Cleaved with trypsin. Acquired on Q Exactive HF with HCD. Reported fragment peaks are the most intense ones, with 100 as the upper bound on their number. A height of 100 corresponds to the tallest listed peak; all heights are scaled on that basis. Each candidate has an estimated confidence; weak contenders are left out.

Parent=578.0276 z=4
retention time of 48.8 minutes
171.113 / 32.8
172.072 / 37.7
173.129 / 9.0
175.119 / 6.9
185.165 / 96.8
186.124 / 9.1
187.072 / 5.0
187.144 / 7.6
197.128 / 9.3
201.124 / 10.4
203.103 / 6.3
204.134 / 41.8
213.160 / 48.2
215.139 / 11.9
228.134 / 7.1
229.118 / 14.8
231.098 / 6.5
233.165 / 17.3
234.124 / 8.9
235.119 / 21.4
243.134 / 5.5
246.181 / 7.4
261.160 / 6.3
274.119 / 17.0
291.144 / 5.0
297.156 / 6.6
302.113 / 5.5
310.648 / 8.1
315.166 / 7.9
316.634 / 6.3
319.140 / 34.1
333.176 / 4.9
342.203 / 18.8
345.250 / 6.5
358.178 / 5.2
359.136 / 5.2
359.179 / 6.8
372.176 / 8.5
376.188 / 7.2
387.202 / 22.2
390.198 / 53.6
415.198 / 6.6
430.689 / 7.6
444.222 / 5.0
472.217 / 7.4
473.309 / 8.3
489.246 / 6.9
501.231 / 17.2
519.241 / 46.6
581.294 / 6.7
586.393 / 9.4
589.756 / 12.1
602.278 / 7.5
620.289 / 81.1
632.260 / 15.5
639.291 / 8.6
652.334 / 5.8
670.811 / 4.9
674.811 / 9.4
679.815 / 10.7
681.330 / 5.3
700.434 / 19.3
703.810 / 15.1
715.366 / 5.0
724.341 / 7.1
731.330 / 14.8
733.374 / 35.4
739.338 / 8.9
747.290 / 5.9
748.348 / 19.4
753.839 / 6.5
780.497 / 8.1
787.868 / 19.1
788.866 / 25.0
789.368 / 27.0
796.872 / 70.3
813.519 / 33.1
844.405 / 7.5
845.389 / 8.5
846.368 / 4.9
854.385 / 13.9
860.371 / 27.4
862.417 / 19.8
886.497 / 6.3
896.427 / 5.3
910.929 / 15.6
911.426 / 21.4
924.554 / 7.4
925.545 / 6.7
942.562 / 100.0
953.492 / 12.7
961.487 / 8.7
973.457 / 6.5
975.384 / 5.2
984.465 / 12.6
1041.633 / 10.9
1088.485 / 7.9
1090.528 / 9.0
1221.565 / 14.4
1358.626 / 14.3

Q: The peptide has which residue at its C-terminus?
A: K, lysine.

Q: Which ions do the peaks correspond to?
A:
y2 +GK	204.13
y3 +E	333.18
y4 +G	390.20
y5 +E	519.24
y6 +T	620.29
y6++	310.65
y7 +L	733.37
y8 +E	862.42
y9 +V	961.49
y10 +E	1090.53
y11 +M	1221.57
y12 +H	1358.63
y12++	679.82
y13++ +H	748.35
y14++ +P	796.87
y15++ +D	854.39
y16++ +L	910.93
y17++ +F	984.47
b2 +GI	171.11
b3 +G	228.13
b5 +NF	489.25
b12++	674.81
b13++ +V	724.34
b14++ +E	788.87
y2-H2O	186.12
y3-H2O	315.17
y5-H2O	501.23
y6-H2O	602.28
y7-H2O	715.37
y8-H2O	844.41
y12-H2O++	670.81
y13-H2O++	739.34
y14-H2O++	787.87
b5-NH3	472.22
int. GN	172.07
int. EG	187.07
int. LT-CO	187.14
int. LT-H2O	197.13
int. LD-CO	201.12
int. TE-CO	203.10
int. LT	215.14
int. LD	229.12
int. TE	231.10
int. FL-CO	233.17
int. PH	235.12
int. EL	243.13
int. FL	261.16
int. GNF	319.14
int. PHH	372.18
int. FLD	376.19
int. PHHME	632.26
int. PHHMEV	731.33
b14++ 13C	789.37
y16++ 13C	911.43

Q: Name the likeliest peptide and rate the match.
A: GIGNFLDPHHMEVELTEGEGK, secure
Looks chimeric with: LVELNLQVVK [z=2] - b2 213.16, y2 246.18, b3 342.20, y3 345.25, y4 473.31, y5 586.39, y6 700.43, y7 813.52, y8 942.56, y9 1041.63